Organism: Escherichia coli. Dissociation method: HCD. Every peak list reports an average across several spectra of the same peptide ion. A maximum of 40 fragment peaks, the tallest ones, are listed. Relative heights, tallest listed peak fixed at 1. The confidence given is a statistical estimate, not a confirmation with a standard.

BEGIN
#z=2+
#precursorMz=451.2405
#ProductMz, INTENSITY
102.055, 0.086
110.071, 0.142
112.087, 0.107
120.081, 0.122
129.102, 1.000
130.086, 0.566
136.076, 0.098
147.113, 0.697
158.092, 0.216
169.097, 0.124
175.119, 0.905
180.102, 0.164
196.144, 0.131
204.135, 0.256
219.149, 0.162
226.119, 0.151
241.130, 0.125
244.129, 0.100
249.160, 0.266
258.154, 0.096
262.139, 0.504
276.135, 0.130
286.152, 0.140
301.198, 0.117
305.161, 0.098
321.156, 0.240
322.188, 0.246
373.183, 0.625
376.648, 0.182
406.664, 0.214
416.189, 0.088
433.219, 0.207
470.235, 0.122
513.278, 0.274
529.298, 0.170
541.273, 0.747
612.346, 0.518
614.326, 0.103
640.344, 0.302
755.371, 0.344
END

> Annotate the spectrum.
y1 +K at 147.113, y2 +D at 262.139, y5 +PAV at 529.298, b2 +TR at 258.154, b3 +D at 373.183, b4 +P at 470.235, b5 +A at 541.273, b6 +V at 640.344, b7 +D at 755.371, y1-H2O at 129.102, y1-NH3 at 130.086, y2-H2O at 244.129, b2-NH3 at 241.130, a5 at 513.278, a6 at 612.346, int(PA) at 169.097, Imm-R-NH3 at 112.087

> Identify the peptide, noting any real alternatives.
TRDPAVDK 0.99

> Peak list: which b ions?
b2, b3, b4, b5, b6 and b7.